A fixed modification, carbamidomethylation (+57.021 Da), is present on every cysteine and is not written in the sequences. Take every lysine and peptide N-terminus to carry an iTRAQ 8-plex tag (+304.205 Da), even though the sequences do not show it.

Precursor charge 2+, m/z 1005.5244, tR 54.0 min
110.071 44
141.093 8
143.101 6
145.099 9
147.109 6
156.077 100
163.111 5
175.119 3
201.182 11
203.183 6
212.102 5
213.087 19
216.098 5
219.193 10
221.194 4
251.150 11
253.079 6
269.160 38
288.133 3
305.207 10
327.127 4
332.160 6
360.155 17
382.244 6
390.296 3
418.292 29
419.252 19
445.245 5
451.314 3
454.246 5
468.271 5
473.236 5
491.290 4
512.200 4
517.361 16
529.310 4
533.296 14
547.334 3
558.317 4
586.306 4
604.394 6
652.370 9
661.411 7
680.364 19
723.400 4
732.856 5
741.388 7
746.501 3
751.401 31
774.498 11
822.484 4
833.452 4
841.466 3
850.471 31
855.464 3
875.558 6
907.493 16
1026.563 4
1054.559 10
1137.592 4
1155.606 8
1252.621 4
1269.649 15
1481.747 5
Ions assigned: y1 +H at 156.08, y2 +L at 269.16, y3 +I at 382.24, y4 +F at 529.31, y6 +PD at 741.39, b1 +N at 419.25, b2 +N at 533.30, b3 +F at 680.36, b4 +A at 751.40, b5 +V at 850.47, b6 +G at 907.49, b7 +F at 1054.56, b8 +T at 1155.61, b9 +N at 1269.65, y2-H2O at 251.15, b5-NH3 at 833.45, b8-H2O at 1137.59, b9-NH3 at 1252.62, a3 at 652.37, a7 at 1026.56, internal NP at 212.10, internal PD at 213.09, internal TN at 216.10, internal NPD at 327.13, internal PDF at 360.16, internal PDFI at 473.24, imm. H at 110.07
Best match: NNFAVGFTNPDFILH (very strong, 99%)
Modified residues: only the fixed ones
Molecular formula: C87[13C]7H136N23[15N]O25
Theoretical neutral mass: 2009.0314 Da
Precursor mass error: +1.4 ppm
Intensity explained: 66%
Bond coverage: 13 of 14
Observed mass: 2009.034 Da
Order taken from the database: P10-D11

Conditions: Derived from Penaeus vannamei. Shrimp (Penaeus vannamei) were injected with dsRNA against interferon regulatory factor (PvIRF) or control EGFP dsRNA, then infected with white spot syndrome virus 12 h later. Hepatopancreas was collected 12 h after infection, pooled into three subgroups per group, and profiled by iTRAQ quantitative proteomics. The sample: material: hepatopancreas; treatment: white spot syndrome virus infection; time: 12 h post infection. Enzyme used for proteolysis: trypsin. Acquired on Q Exactive HF.